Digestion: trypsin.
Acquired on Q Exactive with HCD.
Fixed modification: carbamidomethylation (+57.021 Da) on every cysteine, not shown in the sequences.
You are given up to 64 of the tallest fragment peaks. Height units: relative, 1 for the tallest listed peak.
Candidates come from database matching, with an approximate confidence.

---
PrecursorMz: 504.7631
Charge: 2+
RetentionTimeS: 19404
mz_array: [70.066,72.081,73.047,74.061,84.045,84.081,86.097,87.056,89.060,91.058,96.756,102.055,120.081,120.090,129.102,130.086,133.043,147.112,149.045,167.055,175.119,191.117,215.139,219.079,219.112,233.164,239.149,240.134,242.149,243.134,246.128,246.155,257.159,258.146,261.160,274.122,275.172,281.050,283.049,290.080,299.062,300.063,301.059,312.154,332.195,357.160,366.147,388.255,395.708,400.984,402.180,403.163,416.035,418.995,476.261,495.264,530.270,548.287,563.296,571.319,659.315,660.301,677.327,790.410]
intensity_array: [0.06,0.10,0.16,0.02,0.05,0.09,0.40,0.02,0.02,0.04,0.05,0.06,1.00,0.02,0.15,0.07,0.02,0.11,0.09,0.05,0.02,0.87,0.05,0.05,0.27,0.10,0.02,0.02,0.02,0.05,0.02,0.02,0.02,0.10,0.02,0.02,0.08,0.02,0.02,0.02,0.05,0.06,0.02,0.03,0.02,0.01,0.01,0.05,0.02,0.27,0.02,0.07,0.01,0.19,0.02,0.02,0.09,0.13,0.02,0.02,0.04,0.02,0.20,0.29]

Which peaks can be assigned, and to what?
147.11 = y1, 275.17 = y2, 388.26 = y3, 548.29 = y4, 677.33 = y5, 790.41 = y6, 395.71 = y6(2+), 219.11 = b2, 332.20 = b3, 129.10 = y1-H2O, 130.09 = y1-NH3, 257.16 = y2-H2O, 258.15 = y2-NH3, 659.32 = y5-H2O, 660.30 = y5-NH3, 191.12 = a2, 215.14 = internal LE-CO, 233.16 = internal FL-CO, 242.15 = internal IQ, 243.13 = internal LE, 246.13 = internal CI-CO, 261.16 = internal FL, 274.12 = internal CI, 290.08 = internal EC, 402.18 = internal CIQ, 403.16 = internal LEC, 84.05 = imm E-H2O, 84.08 = imm K-NH3, 86.10 = imm L/I, 102.06 = imm E, 120.08 = imm F, 133.04 = imm C(cam)

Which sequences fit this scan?
#1 AFLECIQK (confidence 99%)

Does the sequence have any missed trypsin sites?
No missed cleavages.